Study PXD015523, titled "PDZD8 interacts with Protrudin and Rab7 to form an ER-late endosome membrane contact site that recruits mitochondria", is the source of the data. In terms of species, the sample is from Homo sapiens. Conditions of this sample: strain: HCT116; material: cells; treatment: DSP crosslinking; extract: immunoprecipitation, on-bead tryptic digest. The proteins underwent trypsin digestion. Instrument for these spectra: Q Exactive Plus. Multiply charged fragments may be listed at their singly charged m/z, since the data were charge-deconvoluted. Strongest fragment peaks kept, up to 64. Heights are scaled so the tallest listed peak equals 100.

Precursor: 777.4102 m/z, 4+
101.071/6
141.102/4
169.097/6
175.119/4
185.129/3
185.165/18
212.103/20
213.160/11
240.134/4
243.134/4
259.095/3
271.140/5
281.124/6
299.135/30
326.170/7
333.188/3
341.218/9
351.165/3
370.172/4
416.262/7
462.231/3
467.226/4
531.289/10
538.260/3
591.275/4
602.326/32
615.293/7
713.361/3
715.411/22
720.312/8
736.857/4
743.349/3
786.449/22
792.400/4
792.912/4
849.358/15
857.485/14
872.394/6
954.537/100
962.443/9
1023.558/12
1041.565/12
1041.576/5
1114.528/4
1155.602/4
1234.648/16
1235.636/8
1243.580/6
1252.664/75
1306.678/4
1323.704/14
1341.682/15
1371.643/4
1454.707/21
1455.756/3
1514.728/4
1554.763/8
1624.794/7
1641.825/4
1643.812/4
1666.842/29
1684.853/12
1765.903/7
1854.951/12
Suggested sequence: LVQSTDGYAGHVIIETVAPNSPAAIADLQR (prob. 0.99)
Modified residues: none | Calculated mass: 3105.6095 Da | Intensity explained: 79% | Bond coverage: 17 of 29 | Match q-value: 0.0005 | Order not shown by the fragments: L1-V2, S4-I13, I14-E15, L28-Q29
Assignments:
101.071/6 immonium Q
141.102/4 int(AP-CO)
169.097/6 int(AP)
175.119/4 y1
185.129/3 int(AI)
185.165/18 a2
212.103/20 int(PN)
213.160/11 b2
240.134/4 int(PAA)
243.134/4 int(IE)
259.095/3 unknown
271.140/5 unknown
281.124/6 int(PNS-H2O)
299.135/30 int(PNS)
326.170/7 unknown
333.188/3 unknown
341.218/9 b3
351.165/3 unknown
370.172/4 int(APNS)
416.262/7 y3
462.231/3 unknown
467.226/4 int(PNSPA)
531.289/10 y4
538.260/3 int(PNSPAA)
591.275/4 unknown
602.326/32 y5
615.293/7 unknown
713.361/3 unknown
715.411/22 y6
720.312/8 unknown
736.857/4 unknown
743.349/3 unknown
786.449/22 y7
792.400/4 b15^2+
792.912/4 unknown
849.358/15 unknown
857.485/14 y8
872.394/6 unknown
954.537/100 y9
962.443/9 unknown
1023.558/12 y10-H2O
1041.565/12 y10
1041.576/5 unknown
1114.528/4 unknown
1155.602/4 y11
1234.648/16 y12-H2O
1235.636/8 y12-NH3
1243.580/6 unknown
1252.664/75 y12
1306.678/4 y13-NH3
1323.704/14 y13
1341.682/15 b13
1371.643/4 unknown
1454.707/21 unknown
1455.756/3 unknown
1514.728/4 unknown
1554.763/8 unknown
1624.794/7 unknown
1641.825/4 unknown
1643.812/4 unknown
1666.842/29 b16-H2O
1684.853/12 b16
1765.903/7 b17-H2O
1854.951/12 b18